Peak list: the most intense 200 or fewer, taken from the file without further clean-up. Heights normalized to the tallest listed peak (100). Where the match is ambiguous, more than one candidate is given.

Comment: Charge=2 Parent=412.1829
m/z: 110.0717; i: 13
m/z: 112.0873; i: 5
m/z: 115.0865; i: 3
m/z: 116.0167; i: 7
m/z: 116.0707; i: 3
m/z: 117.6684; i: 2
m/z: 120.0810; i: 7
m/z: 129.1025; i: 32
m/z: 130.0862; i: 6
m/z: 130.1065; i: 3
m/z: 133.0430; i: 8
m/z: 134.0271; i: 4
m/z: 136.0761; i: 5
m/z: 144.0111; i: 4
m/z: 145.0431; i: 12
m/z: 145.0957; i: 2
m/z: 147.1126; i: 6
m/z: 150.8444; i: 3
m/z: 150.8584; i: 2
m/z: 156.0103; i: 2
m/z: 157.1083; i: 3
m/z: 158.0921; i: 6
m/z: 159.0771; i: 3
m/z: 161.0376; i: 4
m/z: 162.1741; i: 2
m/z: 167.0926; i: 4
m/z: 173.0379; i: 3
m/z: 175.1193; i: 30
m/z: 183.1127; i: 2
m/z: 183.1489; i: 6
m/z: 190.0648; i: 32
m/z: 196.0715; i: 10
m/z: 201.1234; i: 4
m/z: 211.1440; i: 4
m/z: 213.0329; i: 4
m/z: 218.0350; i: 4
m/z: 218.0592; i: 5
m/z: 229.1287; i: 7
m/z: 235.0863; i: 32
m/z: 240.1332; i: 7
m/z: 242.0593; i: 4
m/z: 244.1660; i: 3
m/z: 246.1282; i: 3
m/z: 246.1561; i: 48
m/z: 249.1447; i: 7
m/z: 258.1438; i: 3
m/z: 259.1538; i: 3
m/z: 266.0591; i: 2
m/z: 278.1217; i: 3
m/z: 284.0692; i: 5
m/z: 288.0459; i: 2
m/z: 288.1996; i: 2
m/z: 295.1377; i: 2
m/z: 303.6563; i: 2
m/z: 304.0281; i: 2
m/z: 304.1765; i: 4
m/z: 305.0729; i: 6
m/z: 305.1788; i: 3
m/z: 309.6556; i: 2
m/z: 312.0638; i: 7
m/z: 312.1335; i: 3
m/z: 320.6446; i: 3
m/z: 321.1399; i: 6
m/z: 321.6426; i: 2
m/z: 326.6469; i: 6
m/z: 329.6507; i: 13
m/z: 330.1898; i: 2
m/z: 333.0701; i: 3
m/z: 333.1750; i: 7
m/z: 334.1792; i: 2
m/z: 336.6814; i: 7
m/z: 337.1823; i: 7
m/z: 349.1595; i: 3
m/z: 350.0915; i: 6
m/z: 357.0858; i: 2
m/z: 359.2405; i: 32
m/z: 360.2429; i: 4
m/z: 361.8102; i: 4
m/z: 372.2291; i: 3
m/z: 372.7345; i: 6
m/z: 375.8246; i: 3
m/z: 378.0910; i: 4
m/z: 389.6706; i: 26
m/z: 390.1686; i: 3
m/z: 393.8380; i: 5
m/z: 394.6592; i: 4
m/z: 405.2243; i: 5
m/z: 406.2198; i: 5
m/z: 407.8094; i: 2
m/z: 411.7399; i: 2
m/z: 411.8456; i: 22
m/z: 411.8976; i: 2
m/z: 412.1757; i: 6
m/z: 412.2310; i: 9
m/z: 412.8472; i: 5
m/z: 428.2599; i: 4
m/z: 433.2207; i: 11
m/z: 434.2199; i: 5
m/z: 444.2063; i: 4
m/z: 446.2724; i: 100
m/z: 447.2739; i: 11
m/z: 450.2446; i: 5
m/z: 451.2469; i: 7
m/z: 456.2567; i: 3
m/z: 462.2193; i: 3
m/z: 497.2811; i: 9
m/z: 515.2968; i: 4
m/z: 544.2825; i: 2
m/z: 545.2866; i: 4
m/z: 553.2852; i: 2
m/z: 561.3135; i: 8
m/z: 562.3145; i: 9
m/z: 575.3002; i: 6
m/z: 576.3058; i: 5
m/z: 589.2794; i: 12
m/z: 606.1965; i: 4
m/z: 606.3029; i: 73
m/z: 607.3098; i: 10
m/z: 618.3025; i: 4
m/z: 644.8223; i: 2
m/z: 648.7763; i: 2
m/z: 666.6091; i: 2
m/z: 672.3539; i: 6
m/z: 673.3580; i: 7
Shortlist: no peptide assigned

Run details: The sample derives from Homo sapiens. Digested with trypsin. Spectra were acquired by HCD fragmentation; the instrument was Q Exactive.